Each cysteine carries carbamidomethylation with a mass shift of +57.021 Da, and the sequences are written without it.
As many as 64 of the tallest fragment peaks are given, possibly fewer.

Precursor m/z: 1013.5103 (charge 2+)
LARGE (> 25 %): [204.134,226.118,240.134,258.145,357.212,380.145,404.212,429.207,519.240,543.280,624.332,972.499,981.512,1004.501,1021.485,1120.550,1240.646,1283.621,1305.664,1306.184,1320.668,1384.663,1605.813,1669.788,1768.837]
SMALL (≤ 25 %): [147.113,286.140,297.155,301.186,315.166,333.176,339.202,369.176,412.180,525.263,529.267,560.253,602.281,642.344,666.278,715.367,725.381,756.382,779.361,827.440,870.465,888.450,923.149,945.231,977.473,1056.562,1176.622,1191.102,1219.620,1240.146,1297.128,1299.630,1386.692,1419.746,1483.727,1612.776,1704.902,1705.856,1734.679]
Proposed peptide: EKVGEVTYVELLM[Oxidation]DAEGK, near certain, 99%
Mods: oxidation on M13 | Elemental formula: C88H144N20O32S | Monoisotopic mass: 2024.9976 Da | Precursor error: +4.2 ppm | Explained intensity: 58% | Bond coverage: 15 of 17 | Source protein: Heterogeneous nuclear ribonucleoprotein M (HNRNPM, P52272) | Location: 93-110 | Species: Homo sapiens | Observed mass: 2025.006 Da
Fragment assignments: 147.113: y1 | 204.134: y2 | 333.176: y3 | 404.212: y4 | 519.240: y5 | 666.278: y6 | 779.361: y7 | 1021.485: y9 | 1120.550: y10 | 1283.621: y11 | 1384.663: y12 | 1483.727: y13 | 1612.776: y14 | 1669.788: y15 | 258.145: b2 | 357.212: b3 | 543.280: b5 | 642.344: b6 | 624.332: b11++ | 315.166: y3-H2O | 602.281: y6-CH4SO | 1219.620: y11-CH4SO | 1320.668: y12-CH4SO | 240.134: b2-H2O | 339.202: b3-H2O | 525.263: b5-H2O | 725.381: b7-H2O | 888.450: b8-H2O | 981.512: prec-CH4SO++ | 1004.501: prec-H2O++ | 286.140: int. VGE

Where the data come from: Origin (species): Homo sapiens. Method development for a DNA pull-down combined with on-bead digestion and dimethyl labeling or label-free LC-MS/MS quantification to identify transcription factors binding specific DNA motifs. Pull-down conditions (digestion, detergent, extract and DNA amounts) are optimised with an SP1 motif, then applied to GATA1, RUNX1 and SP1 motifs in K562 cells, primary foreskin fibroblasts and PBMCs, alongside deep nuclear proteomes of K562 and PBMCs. Sample conditions: method: label-free. Protease for the digest: trypsin. The fragments were produced by HCD.